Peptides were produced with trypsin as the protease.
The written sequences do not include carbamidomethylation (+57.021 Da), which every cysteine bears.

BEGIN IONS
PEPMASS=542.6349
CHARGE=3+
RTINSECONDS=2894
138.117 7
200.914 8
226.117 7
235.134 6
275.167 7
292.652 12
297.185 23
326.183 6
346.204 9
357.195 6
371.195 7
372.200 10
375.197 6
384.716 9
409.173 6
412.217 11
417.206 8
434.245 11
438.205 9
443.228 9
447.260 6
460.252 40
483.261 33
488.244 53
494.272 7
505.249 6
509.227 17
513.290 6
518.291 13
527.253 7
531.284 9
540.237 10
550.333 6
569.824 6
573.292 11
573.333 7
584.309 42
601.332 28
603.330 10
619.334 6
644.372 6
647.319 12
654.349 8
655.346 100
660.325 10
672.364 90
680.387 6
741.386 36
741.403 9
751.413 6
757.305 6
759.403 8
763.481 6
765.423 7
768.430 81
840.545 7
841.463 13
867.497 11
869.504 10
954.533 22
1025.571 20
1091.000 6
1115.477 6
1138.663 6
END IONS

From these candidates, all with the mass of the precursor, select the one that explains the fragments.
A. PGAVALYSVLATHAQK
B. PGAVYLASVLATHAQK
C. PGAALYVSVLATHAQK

B, which is PGAVYLASVLATHAQK. A count of matched b and y ions gives 12 for A, 18 for B and 12 for C.

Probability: 99%
Fragment matches: 275.167 -> y2 +QK, 346.204 -> y3 +A, 483.261 -> y4 +H, 584.309 -> y5 +T, 655.346 -> y6 +A, 768.430 -> y7 +L, 384.716 -> y7++, 867.497 -> y8 +V, 434.245 -> y8++, 954.533 -> y9 +S, 1025.571 -> y10 +A, 513.290 -> y10++, 1138.663 -> y11 +L, 569.824 -> y11++, 226.117 -> b3 +PGA, 488.244 -> b5 +VY, 601.332 -> b6 +L, 672.364 -> b7 +A, 759.403 -> b8 +S, 751.413 -> y7-NH3, 654.349 -> b7-H2O, 741.386 -> b8-H2O, 460.252 -> a5, 573.333 -> a6, 644.372 -> a7, 438.205 -> THAQ internal